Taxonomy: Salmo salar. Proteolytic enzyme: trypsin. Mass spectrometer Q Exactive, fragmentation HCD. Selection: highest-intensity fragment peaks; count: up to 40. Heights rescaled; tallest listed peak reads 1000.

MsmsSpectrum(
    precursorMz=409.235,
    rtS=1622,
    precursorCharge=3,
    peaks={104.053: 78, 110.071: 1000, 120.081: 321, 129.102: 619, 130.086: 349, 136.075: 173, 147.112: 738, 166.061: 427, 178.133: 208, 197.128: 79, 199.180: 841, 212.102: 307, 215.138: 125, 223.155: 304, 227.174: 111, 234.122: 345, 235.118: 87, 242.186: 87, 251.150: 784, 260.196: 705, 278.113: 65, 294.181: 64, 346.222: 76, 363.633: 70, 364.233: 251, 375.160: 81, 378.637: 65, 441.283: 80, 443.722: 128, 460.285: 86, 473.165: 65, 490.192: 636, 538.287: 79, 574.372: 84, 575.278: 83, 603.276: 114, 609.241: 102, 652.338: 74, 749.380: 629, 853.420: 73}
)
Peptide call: LILHPNYDIK
Confidence in the match: very high, 99%
Monoisotopic mass: 1224.6867 Da
Protein: C3/C5 convertase (LOC106602980, A0A1S3RH23)
Measured neutral mass: 1224.683 Da
Order not shown by the fragments: Y7-D8
Assignments: {"110.071": "immonium H", "129.102": "y1-H2O", "130.086": "y1-NH3", "136.075": "immonium Y", "147.112": "y1", "199.180": "a2", "212.102": "int PN", "223.155": "int LH-CO", "227.174": "b2", "235.118": "int HP", "242.186": "y2-H2O", "251.150": "int LH", "260.196": "y2", "278.113": "int NY", "364.233": "int ILH", "443.722": "y7²⁺", "490.192": "int PNYD", "538.287": "y4", "574.372": "b5", "603.276": "int PNYDI", "652.338": "y5", "749.380": "y6"}